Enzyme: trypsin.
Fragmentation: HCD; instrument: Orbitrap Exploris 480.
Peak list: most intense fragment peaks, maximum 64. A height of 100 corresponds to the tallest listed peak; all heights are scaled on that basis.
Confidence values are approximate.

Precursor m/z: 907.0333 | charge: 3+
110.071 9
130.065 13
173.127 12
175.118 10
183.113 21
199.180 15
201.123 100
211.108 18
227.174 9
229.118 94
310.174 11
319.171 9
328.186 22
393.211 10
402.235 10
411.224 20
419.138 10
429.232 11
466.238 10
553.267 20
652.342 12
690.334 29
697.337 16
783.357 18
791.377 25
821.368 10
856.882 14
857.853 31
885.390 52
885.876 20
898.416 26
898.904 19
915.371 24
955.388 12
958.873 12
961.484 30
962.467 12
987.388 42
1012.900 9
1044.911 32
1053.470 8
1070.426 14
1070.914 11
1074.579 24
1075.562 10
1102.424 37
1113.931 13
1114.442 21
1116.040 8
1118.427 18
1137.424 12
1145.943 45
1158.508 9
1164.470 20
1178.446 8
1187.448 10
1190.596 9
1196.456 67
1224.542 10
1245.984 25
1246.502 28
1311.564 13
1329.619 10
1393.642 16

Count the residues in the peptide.
Peptide length = 26 residues.

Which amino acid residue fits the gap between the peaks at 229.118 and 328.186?
Gap: 99.068 | Match: valine (V) | Residue mass: 99.068

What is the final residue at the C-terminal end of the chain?
R = arginine.

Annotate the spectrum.
175.118 y1, 319.171 y3, 466.238 y4, 553.267 y5, 690.334 y6, 791.377 y7, 961.484 y9, 1074.579 y10, 1393.642 y13, 697.337 y13++, 783.357 y15++, 857.853 y16++, 915.371 y17++, 958.873 y18++, 987.388 y19++, 1044.911 y20++, 1102.424 y21++, 1145.943 y22++, 1196.456 y23++, 1245.984 y24++, 229.118 b2, 328.186 b3, 429.232 b4, 955.388 y19-CH4SO++, 1012.900 y20-CH4SO++, 1070.426 y21-CH4SO++, 1113.931 y22-CH4SO++, 1137.424 y22-NH3++, 1187.448 y23-H2O++, 211.108 b2-H2O, 310.174 b3-H2O, 411.224 b4-H2O, 1118.427 b22-H2O++, 201.123 a2, 419.138 int(TSDD), 110.071 Imm-H, 1114.442 y22-CH4SO++ isotope

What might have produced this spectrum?
EVVTSDDGSDC[+45.9877]GDGM[+15.9949]DLGLTHSFSGR, 99%

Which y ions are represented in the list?
y1, y3, y4, y5, y6, y7, y9, y10, y13, y15, y16, y17, y18, y19, y20, y21, y22, y23 and y24.

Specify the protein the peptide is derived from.
Fibrinogen alpha chain (Fga, P06399), residues 424 to 449 (shared; other genes: 1).